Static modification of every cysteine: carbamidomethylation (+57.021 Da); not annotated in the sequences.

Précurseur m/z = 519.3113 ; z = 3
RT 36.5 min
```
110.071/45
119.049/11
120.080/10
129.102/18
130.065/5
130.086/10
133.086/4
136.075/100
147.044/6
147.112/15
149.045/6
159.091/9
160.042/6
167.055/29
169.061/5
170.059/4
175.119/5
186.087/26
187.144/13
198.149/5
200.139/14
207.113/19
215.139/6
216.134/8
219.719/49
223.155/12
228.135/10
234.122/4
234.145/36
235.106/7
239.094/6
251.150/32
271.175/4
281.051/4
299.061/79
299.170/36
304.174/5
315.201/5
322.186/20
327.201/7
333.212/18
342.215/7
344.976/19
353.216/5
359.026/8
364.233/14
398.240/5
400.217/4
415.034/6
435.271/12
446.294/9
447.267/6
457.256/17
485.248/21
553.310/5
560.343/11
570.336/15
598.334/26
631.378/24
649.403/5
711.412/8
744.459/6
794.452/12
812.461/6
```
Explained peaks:
| m/z | ion |
|---|---|
| 147.112 | y1 +K |
| 234.145 | y2 +S |
| 333.212 | y3 +V |
| 446.294 | y4 +L |
| 560.343 | y5 +N |
| 631.378 | y6 +A |
| 744.459 | y7 +L |
| 235.106 | b2 +YA |
| 485.248 | b4 +LH |
| 598.334 | b5 +L |
| 711.412 | b6 +I |
| 812.461 | b7 +T |
| 129.102 | y1-18 |
| 130.086 | y1-17 |
| 216.134 | y2-18 |
| 315.201 | y3-18 |
| 215.139 | y4-17^2 |
| 234.122 | b4-18^2 |
| 794.452 | b7-18 |
| 207.113 | a2 |
| 457.256 | a4 |
| 570.336 | a5 |
| 186.087 | int(AN) |
| 200.139 | int(NL-28) |
| 223.155 | int(LH-28) |
| 228.135 | int(NL) |
| 251.150 | int(LH) |
| 299.170 | int(LAN) |
| 322.186 | int(ALH) |
| 327.201 | int(NLV) |
| 364.233 | int(LHL) |
| 398.240 | int(ANLV) |
| 400.217 | int(TLAN) |
| 435.271 | int(ALHL) |
| 110.071 | imm. H |
| 136.075 | imm. Y |
Top candidate: YALHLITLANLVSK
Confidence in the match: firm
Mods: none
Elemental formula: C73H122N18O19
Error: -0.8 ppm
Matched intensity: 66%
Backbone bonds with an ion: 11 of 13
Observed mass: 1554.912 Da
Order taken from the database: Y1-A2, L3-H4

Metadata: Taxonomy: Plasmodium falciparum 3D7. The peptides result from digestion with trypsin. The mass spectrometer used was Q Exactive HF, with HCD as the fragmentation method.